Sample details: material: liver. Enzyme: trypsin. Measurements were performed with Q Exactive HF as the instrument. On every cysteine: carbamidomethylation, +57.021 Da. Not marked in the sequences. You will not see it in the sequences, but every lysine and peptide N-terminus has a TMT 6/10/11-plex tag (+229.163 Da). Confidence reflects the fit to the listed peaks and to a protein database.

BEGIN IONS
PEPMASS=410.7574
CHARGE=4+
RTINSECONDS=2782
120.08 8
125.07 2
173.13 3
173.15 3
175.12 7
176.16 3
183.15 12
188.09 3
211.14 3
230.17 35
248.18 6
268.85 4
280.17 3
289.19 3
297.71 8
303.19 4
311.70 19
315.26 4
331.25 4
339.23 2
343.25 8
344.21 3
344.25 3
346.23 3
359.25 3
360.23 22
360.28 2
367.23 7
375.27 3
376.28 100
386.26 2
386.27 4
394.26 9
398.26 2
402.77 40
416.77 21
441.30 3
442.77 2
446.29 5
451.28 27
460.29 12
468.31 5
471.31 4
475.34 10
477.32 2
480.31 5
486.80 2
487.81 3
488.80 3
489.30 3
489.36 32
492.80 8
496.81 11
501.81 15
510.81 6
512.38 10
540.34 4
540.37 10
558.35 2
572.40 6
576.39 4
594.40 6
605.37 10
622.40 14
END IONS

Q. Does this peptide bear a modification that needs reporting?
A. No modification to report.

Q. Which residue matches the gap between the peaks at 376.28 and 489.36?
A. Observed 113.08, residue mass 113.08, matched to leucine or isoleucine (L/I).

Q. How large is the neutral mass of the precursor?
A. Neutral mass: 1639.000 Da; formula: (m/z − 1.00728) × 4.

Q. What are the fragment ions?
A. y(1) +K (376.28); y(2) +I (489.36); b(1) +R (386.27); b(3) +VH (622.40); b(3)(2+) (311.70); b(4)(2+) +P (360.23); b(5)(2+) +I (416.77); b(6)(2+) +S (460.29); b(7)(2+) +T (510.81); y(1)-NH3 (359.25); b(2)-NH3 (468.31); b(3)-NH3 (605.37); b(3)-NH3(2+) (303.19); b(6)-H2O(2+) (451.28); b(7)-H2O(2+) (501.81); a(3) (594.40); internal-PI-CO (183.15); internal-PI (211.14); whole tag (230.17)

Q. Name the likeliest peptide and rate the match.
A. RVHPISTMIK (firm)

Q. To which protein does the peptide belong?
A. L-lactate dehydrogenase A chain (Ldha, P06151), residues 269 to 278.

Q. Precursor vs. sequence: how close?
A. The deviation from the calculated m/z of 410.7575 is -0.3 ppm.

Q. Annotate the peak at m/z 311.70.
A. Peak at m/z 311.70, assigned b(3)(2+): the first 3 residues (RVH), charge 2+.